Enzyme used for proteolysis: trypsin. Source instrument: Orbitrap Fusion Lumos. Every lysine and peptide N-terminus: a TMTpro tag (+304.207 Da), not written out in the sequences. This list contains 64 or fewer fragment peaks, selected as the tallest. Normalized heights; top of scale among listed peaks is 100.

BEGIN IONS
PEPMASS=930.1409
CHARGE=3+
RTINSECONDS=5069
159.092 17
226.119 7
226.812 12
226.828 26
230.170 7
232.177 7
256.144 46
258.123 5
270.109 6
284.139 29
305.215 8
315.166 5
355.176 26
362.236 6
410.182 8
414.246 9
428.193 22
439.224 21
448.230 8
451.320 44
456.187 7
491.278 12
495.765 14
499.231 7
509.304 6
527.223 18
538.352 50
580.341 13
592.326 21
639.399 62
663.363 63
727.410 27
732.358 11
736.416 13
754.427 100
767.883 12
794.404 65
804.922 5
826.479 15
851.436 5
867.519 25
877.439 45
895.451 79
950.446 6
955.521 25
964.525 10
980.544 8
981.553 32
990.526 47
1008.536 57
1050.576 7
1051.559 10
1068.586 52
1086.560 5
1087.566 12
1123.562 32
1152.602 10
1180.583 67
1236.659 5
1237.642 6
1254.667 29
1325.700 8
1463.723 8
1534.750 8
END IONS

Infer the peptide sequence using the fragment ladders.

From precursor m/z 930.1409 and charge 3+, the neutral mass comes to 2787.401 Da.

y ladder as read from the C-terminus, with water plus a proton (19.018) as the base:
y1 451.320: +432.302 = K(+304.21)
y2 538.352: +87.032 = S
y3 639.399: +101.047 = T
y4 754.427: +115.028 = D
y5 867.519: +113.092 = L/I
y6 981.553: +114.034 = N
y7 1068.586: +87.033 = S
y8 1254.667: +186.081 = W
y9 1325.700: +71.033 = A
Intact peptide (MH+) less the final y ion: 1462.71 = a gap (residues unknown)

Reading the b ions from the N-terminus, with a proton (1.007) as the start:
b1 362.236: +361.229 = G with the terminal +304.21
b2 491.278: +129.042 = E
b3 592.326: +101.048 = T
b4 663.363: +71.037 = A
b5 794.404: +131.041 = M
b6 895.451: +101.047 = T
b7 1008.536: +113.085 = L/I
b8 1123.562: +115.026 = tentatively D
b9 1180.583: +57.021 = G
b11 1463.723: +283.140 = maybe P + W; order not shown
b12 1534.750: +71.027 = A

What the steps support is GETAMTL{115.026}G{283.140}AWSNLDTSK; they leave the rest open. Leu and Ile weigh the same, so both are written L.

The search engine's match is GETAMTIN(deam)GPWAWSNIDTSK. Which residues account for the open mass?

- N(deam): calculated 115.027, observed 115.026
- PW: calculated 283.132, observed 283.140
Calculated mass 2787.403 Da; observed 2787.401 Da.

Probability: 99%
Labelled peaks: 754.427: y4+, 895.451: b6+, 1180.583: b9+, 794.404: b5+, 663.363: b4+, 639.399: y3+, 1008.536: b7+, 1068.586: y7+, 538.352: y2+, 990.526: b7-H2O+, 256.144: int(PW-CO), 877.439: b6-H2O+, 451.320: y1+, 981.553: y6+, 1123.562: b8+, 284.139: int(PW), 1254.667: y8+, 355.176: int(PWA), 867.519: y5+, 592.326: b3+, 159.092: Imm-W, 736.416: y4-H2O+, 491.278: b2+, 1051.559: y7-NH3+, 964.525: y6-NH3+, 1534.750: b12+, 980.544: a7+, 1463.723: b11+, 305.215: whole tag, 1325.700: y9+, 456.187: int(N(deam)GPW), 1050.576: y7-H2O+, 270.109: int(N(deam)GP), 362.236: b1+, 1237.642: y8-NH3+, 315.166: int(SNI), 258.123: int(WA), 1236.659: y8-H2O+, 804.922: y11++